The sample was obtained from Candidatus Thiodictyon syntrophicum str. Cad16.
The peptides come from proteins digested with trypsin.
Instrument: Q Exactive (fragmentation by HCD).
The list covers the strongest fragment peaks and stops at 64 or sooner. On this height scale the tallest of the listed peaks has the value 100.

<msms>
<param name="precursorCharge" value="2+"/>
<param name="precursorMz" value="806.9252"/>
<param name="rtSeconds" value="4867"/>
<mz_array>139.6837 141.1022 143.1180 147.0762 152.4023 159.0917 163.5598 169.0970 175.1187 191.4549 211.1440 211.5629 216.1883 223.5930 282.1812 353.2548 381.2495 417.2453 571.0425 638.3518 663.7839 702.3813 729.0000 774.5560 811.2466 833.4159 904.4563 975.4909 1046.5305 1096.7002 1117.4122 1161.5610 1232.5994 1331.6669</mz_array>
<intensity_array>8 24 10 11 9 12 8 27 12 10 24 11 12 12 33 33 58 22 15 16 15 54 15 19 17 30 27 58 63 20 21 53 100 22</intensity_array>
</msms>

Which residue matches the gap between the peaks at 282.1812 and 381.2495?
They sit 99.0683 apart, and that matches valine (V) (residue mass 99.0684).

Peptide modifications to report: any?
Modifications to report: none.

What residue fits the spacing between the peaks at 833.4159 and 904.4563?
Difference 71.0404, in line with alanine (A) (residue mass 71.0371).

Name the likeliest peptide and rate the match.
APLVADAAAMGLDIER
Est. probability: 99%

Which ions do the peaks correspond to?
a2 141.1022 | b2 169.0970 | y1 175.1187 | PL internal 211.1440 | b3 282.1812 | a4 353.2548 | b4 381.2495 | y3 417.2453 | b7 638.3518 | y6 702.3813 | y7 833.4159 | y8 904.4563 | y9 975.4909 | y10 1046.5305 | y11 1161.5610 | y12 1232.5994 | y13 1331.6669

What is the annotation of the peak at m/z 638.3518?
m/z 638.3518 = b7; the first 7 residues (APLVADA), charge 1+.